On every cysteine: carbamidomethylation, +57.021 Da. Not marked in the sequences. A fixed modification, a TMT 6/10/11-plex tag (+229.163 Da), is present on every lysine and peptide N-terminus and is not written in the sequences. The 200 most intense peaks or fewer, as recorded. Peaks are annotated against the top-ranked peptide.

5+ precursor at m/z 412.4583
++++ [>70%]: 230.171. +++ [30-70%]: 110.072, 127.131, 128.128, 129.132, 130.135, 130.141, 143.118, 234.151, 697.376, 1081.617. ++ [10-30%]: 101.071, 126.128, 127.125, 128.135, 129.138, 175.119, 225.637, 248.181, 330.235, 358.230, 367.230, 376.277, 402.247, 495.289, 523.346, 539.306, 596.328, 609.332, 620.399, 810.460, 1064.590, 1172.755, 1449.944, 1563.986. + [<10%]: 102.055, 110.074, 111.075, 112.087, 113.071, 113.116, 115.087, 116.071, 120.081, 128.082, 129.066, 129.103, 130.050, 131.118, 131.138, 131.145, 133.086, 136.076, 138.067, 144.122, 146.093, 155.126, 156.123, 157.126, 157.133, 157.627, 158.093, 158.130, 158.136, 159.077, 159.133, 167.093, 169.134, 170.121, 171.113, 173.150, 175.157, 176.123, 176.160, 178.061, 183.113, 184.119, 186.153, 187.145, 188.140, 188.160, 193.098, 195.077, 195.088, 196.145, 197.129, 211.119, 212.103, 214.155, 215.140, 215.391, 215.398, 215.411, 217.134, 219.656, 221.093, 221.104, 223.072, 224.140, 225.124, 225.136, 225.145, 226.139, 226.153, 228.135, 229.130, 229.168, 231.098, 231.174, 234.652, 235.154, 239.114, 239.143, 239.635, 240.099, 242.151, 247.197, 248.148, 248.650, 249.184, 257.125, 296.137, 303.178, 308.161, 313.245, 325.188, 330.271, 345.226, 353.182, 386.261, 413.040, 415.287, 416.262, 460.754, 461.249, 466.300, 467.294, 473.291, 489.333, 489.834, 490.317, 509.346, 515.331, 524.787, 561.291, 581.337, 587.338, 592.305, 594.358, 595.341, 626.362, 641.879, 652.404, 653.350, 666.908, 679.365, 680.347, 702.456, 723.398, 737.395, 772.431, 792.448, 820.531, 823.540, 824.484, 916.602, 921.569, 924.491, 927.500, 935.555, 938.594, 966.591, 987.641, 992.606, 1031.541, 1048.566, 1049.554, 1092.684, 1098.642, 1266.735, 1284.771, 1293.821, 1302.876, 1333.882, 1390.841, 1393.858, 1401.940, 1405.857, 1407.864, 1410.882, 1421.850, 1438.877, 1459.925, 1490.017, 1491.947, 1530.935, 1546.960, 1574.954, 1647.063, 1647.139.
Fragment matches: 101.07 -> imm Q; 110.07 -> imm H; 111.08 -> imm H isotope; 120.08 -> imm F; 126.13 -> tag reporter; 127.13 -> tag reporter; 127.13 -> tag reporter; 128.13 -> tag reporter; 128.14 -> tag reporter; 129.13 -> tag reporter; 129.14 -> tag reporter; 130.14 -> tag reporter; 130.14 -> tag reporter; 131.14 -> tag reporter; 131.15 -> tag reporter; 230.17 -> intact tag; 231.17 -> intact tag isotope; 239.14 -> b2-H2O++; 239.64 -> b2-NH3++; 248.15 -> b2++; 248.65 -> b2++ isotope; 330.24 -> a1; 358.23 -> b1; 376.28 -> y1; 467.29 -> a2; 489.33 -> y4++; 489.83 -> y4++ isotope; 495.29 -> b2; 523.35 -> y2; 581.34 -> a3; 587.34 -> int(NKD); 592.31 -> b3-NH3; 609.33 -> b3; 620.40 -> y3; 938.59 -> a4; 966.59 -> b4; 1064.59 -> b5-NH3; 1081.62 -> b5; 1092.68 -> y5; 1410.88 -> a6; 1421.85 -> b6-NH3; 1438.88 -> b6; 1449.94 -> y6; 1546.96 -> y7-NH3; 1563.99 -> y7
Putative IDs:
1) QHNKDKPFK, probability 99%
Molecular formula: C83[13C]16H160N20[15N]4O22; Monoisotopic mass: 2057.2557 Da; Share of listed intensity explained: 52%; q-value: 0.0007; Measured neutral mass: 2057.255 Da; Stretches of unproven order: none

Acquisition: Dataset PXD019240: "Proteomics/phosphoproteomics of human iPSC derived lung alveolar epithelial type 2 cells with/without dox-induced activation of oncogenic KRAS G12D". Organism of origin: Homo sapiens. Conditions of this sample: strain: iPSC line with NKX2-1 GFP and SFTPC tdTomato reporters; material: iPSC-derived alveolar epithelial type 2 cells; genotype: doxycycline-inducible KRAS G12D in AAVS1; extract: whole proteome; tmt mix: doxycycline vs vehicle. Digestion: trypsin. Measured on Q Exactive HF-X. These are deconvoluted peaks, so an ion of higher charge, the precursor included, can appear at its 1+ m/z.